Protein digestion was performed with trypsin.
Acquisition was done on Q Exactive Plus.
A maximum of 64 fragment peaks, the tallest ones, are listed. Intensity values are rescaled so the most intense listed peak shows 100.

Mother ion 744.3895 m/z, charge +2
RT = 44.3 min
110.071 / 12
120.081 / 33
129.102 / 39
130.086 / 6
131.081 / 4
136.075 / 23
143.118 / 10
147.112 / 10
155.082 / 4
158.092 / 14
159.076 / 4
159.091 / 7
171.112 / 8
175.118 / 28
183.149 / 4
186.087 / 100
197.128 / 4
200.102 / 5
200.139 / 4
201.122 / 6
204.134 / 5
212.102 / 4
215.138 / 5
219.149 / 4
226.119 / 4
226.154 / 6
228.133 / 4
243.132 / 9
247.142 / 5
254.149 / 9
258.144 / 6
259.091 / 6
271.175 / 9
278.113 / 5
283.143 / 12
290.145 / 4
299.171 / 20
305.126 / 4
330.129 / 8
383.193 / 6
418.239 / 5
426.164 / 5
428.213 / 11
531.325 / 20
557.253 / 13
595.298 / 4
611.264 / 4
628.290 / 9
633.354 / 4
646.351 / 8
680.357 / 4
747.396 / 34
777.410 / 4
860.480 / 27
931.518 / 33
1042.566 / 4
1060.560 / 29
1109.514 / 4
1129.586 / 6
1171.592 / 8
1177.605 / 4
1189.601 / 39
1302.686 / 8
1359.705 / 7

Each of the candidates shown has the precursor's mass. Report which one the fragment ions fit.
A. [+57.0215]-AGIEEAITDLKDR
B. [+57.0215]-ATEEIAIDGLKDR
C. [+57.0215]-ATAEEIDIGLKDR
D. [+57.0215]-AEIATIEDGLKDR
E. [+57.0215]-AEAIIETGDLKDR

The answer is A.

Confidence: 0.90
Fragment annotation: y1 (175.118); y2 (290.145); y3 (418.239); y4 (531.325); y5 (646.351); y6 (747.396); y7 (860.480); y8 (931.518); y9 (1060.560); y10 (1189.601); y10(2+) (595.298); y11 (1302.686); y12 (1359.705); y12(2+) (680.357); b2 (186.087); b3 (299.171); b4 (428.213); b5 (557.253); b6 (628.290); y10-H2O (1171.592); a2 (158.092); a3 (271.175); internal GI-CO (143.118); internal GI (171.112); internal IT-H2O (197.128); internal IT (215.138); internal IE (243.132); internal EE (259.091); internal EEA (330.129)